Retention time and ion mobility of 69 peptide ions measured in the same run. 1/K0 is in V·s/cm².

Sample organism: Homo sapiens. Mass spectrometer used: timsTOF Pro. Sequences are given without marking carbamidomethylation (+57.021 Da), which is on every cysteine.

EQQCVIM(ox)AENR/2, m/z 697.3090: 26.0 min, 1/K0 0.959
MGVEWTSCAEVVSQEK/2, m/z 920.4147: 57.9 min, 1/K0 1.121
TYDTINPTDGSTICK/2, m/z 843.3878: 43.4 min, 1/K0 1.084
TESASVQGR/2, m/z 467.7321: 0.6 min, 1/K0 0.805
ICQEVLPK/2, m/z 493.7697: 33.0 min, 1/K0 0.893
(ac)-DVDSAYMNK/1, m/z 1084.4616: 29.8 min, 1/K0 1.167
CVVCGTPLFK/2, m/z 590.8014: 52.2 min, 1/K0 0.918
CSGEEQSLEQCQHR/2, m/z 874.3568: 19.2 min, 1/K0 1.116
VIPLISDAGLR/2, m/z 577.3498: 68.4 min, 1/K0 0.911
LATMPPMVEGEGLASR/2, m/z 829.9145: 62.3 min, 1/K0 1.058
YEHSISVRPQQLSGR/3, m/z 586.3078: 31.7 min, 1/K0 0.869
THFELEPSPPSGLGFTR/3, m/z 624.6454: 64.2 min, 1/K0 0.829
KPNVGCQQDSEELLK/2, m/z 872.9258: 32.2 min, 1/K0 1.105
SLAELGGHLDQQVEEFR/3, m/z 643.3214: 64.4 min, 1/K0 0.922
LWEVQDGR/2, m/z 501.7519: 38.2 min, 1/K0 0.837
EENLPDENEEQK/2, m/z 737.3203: 26.0 min, 1/K0 0.983
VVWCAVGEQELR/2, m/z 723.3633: 56.0 min, 1/K0 1.014
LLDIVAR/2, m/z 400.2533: 48.1 min, 1/K0 0.792
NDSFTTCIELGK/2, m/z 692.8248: 54.2 min, 1/K0 0.993
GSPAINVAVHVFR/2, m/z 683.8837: 55.8 min, 1/K0 1.038
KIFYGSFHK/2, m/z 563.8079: 26.0 min, 1/K0 0.906
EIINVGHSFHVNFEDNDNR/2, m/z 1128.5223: 57.7 min, 1/K0 1.230
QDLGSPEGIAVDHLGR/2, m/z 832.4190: 51.4 min, 1/K0 1.053
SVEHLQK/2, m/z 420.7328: 12.7 min, 1/K0 0.781
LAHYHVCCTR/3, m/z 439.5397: 15.8 min, 1/K0 0.812
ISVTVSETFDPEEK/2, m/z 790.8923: 57.2 min, 1/K0 1.028
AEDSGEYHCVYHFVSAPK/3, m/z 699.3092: 43.4 min, 1/K0 0.910
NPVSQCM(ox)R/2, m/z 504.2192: 8.2 min, 1/K0 0.821
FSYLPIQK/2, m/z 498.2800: 53.3 min, 1/K0 0.856
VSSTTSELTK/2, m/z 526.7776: 19.9 min, 1/K0 0.841
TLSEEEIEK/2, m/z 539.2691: 29.3 min, 1/K0 0.852
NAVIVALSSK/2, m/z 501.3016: 44.0 min, 1/K0 0.826
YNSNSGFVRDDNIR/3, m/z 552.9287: 40.3 min, 1/K0 0.820
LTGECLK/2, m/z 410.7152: 20.5 min, 1/K0 0.774
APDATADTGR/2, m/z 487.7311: 12.1 min, 1/K0 0.815
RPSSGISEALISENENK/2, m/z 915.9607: 39.2 min, 1/K0 1.110
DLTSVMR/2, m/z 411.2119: 42.1 min, 1/K0 0.770
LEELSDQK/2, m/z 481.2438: 22.4 min, 1/K0 0.832
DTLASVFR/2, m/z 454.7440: 54.5 min, 1/K0 0.815
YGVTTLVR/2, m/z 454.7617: 41.8 min, 1/K0 0.821
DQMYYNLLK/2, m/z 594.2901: 61.4 min, 1/K0 0.926
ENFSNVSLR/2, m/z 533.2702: 39.6 min, 1/K0 0.876
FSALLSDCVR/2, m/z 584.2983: 52.3 min, 1/K0 0.906
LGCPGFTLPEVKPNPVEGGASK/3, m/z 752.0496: 63.4 min, 1/K0 0.994
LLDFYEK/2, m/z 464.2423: 51.7 min, 1/K0 0.826
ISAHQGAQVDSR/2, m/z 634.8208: 14.4 min, 1/K0 0.948
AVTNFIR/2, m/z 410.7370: 36.4 min, 1/K0 0.779
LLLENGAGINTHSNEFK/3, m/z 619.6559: 43.8 min, 1/K0 0.873
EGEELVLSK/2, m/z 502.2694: 37.1 min, 1/K0 0.846
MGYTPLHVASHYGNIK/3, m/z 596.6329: 42.5 min, 1/K0 0.901
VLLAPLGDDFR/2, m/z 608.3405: 71.7 min, 1/K0 1.004
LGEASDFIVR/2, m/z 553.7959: 52.0 min, 1/K0 0.881
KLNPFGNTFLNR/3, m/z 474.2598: 55.5 min, 1/K0 0.773
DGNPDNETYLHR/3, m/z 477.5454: 26.9 min, 1/K0 0.762
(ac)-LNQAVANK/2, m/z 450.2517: 17.8 min, 1/K0 0.800
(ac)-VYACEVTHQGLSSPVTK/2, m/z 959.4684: 60.4 min, 1/K0 1.206
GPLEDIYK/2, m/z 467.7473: 30.2 min, 1/K0 0.857
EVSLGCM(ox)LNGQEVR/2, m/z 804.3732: 78.9 min, 1/K0 1.044
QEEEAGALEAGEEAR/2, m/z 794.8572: 33.3 min, 1/K0 1.007
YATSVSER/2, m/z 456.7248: 18.8 min, 1/K0 0.787
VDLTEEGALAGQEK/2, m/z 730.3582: 45.9 min, 1/K0 1.011
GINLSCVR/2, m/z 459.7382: 37.2 min, 1/K0 0.828
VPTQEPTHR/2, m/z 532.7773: 9.3 min, 1/K0 0.848
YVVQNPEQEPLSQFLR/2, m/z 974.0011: 75.4 min, 1/K0 1.139
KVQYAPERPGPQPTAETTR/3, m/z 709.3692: 27.0 min, 1/K0 0.958
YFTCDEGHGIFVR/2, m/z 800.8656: 48.7 min, 1/K0 1.055
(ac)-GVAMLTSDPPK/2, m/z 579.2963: 36.4 min, 1/K0 0.933
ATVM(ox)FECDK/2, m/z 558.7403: 28.9 min, 1/K0 0.878
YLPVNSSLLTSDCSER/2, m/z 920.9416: 60.5 min, 1/K0 1.124